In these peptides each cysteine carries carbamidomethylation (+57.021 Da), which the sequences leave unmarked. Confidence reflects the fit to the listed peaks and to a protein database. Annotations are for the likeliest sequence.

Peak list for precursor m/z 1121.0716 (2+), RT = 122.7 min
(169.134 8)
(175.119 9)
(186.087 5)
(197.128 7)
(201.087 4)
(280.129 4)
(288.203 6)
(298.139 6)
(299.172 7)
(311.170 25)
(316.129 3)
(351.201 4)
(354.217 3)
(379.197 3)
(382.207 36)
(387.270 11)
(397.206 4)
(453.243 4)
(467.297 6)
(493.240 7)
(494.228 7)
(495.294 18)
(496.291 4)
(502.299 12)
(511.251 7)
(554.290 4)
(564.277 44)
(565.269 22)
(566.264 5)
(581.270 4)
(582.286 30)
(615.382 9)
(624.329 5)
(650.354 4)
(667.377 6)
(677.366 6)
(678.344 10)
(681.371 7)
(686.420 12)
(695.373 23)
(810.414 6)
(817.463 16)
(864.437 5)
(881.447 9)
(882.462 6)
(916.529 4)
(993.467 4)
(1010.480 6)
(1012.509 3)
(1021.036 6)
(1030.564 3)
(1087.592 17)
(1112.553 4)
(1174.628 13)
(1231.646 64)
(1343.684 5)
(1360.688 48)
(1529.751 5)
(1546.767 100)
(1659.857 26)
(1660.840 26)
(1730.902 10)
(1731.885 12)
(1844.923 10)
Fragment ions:
y1 +R	175.119
y2 +L	288.203
y3 +V	387.270
y4 +D	502.299
y5 +L	615.382
y6 +A	686.420
y7 +M	817.463
y8 +V	916.529
y9 +N	1030.564
y10 +G	1087.592
y11 +S	1174.628
y12 +G	1231.646
y13 +E	1360.688
y14 +W	1546.767
y15 +I	1659.857
y16 +A	1730.902
y17 +N	1844.923
y19++ +PV	1021.036
b2 +EA	201.087
b3 +P	298.139
b4 +V	397.206
b5 +N	511.251
b6 +A	582.286
b7 +I	695.373
b8 +W	881.447
b9 +E	1010.480
y13-NH3	1343.684
y14-NH3	1529.751
y19-NH3++	1012.509
b3-H2O	280.129
b4-H2O	379.197
b5-H2O	493.240
b5-NH3	494.228
b6-H2O	564.277
b6-NH3	565.269
b7-H2O	677.366
b7-NH3	678.344
b8-NH3	864.437
b9-NH3	993.467
a6	554.290
a7	667.377
precursor-NH3++	1112.553
internal-PV-CO	169.134
internal-NA	186.087
internal-PV	197.128
internal-NAI	299.172
internal-PVN	311.170
internal-WE	316.129
internal-APVN	382.207
internal-PVNAI	495.294
internal-PVNAIW	681.371
Top hit: EAPVNAIWEGSGNVMALDVLR (almost certain, 99%)
Modifications: none
Calculated monoisotopic mass: 2240.1260 Da
Mass error: +1.2 ppm
Observed mass: 2240.129 Da

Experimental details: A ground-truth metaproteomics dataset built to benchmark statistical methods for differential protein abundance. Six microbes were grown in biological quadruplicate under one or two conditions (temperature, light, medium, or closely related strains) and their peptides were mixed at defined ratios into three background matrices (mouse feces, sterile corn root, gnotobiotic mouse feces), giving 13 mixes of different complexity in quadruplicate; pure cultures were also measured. The proteins had been digested by trypsin. Spectra were acquired by HCD fragmentation; the instrument was Orbitrap Exploris 480.